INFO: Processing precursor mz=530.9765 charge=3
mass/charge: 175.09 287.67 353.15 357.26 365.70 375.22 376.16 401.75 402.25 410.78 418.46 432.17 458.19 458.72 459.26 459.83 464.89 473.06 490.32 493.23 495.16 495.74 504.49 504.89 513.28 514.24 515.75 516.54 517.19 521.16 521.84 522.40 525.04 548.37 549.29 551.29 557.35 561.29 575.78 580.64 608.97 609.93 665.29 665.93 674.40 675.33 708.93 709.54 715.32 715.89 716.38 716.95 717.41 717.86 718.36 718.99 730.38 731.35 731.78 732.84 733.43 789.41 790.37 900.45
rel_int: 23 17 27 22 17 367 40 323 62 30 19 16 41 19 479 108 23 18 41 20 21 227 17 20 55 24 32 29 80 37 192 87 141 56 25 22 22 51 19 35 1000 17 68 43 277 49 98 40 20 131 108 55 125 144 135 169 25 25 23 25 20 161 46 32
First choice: (tmtpro)-LRLDDLADISR - confident
PTMs: a TMTpro tag on the N-terminus
Formula: C62[13C]7H120N18[15N]2O22
Explained intensity: 55%
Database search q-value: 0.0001
Protein match: Uncharacterized protein (KY5_4693c, A0A291QDD6)
Measured neutral mass: 1589.908 Da
Residues the ladder does not order: L1-D4, I9-S10
Assignments: [(175.09, "y1"), (357.26, "y3-H2O"), (375.22, "y3"), (376.16, "y3 isotope"), (401.75, "b4(2+)"), (459.26, "b5(2+)"), (490.32, "y4"), (525.04, "precursor-H2O(3+)"), (551.29, "b7(2+)"), (557.35, "b2-NH3"), (561.29, "y5"), (608.97, "b8(2+)"), (674.40, "y6"), (675.33, "y6 isotope"), (708.93, "b10(2+)"), (789.41, "y7"), (790.37, "y7 isotope")]

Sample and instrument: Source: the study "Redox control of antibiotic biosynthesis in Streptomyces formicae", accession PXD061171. Species of origin: Streptomyces formicae. Recorded for this sample: material: whole-cell biomass; medium: SFM agar; time: 5 days growth. Proteolysis was carried out with trypsin. MS/MS on Orbitrap Eclipse, fragmentation by CID. MS2 resolution: low (0.5 m/z tolerance).